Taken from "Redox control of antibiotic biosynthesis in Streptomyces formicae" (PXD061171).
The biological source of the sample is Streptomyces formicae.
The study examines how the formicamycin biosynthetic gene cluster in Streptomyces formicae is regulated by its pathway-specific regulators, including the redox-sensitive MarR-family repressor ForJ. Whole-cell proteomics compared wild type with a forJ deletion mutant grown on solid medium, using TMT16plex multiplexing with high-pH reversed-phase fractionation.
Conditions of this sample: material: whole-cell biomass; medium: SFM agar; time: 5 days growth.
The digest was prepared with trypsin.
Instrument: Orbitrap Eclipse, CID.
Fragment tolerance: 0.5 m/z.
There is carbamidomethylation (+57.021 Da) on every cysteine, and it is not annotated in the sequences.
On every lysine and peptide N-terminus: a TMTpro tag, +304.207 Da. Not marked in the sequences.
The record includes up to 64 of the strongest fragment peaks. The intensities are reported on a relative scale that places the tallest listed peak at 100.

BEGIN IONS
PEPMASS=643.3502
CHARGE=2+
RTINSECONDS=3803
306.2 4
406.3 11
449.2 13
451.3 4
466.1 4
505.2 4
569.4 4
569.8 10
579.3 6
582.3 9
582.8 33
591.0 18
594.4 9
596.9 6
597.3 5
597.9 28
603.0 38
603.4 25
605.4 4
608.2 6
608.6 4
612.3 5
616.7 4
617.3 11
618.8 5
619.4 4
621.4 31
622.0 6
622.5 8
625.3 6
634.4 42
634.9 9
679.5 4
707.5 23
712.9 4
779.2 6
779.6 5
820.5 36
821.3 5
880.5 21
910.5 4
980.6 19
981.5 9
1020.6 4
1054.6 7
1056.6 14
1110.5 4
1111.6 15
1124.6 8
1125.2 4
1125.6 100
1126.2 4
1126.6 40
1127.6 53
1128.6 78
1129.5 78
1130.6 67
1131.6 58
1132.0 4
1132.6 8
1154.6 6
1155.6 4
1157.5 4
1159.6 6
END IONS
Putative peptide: TTSIICMR
Probability: 65%
Close rivals: TTSILCMR - 35%
Leucine and isoleucine cannot be told apart here.
Explained peaks, assuming the first: y2 (306.2), y3 (466.1), y4 (579.3), y7 (880.5), b1 (406.3), b3 (594.4), b4 (707.5), b5 (820.5), b6 (980.6), b7 (1111.6), y3-NH3 (449.2), a4 (679.5), p-H2O++ (634.4), b6 iso1 (981.5)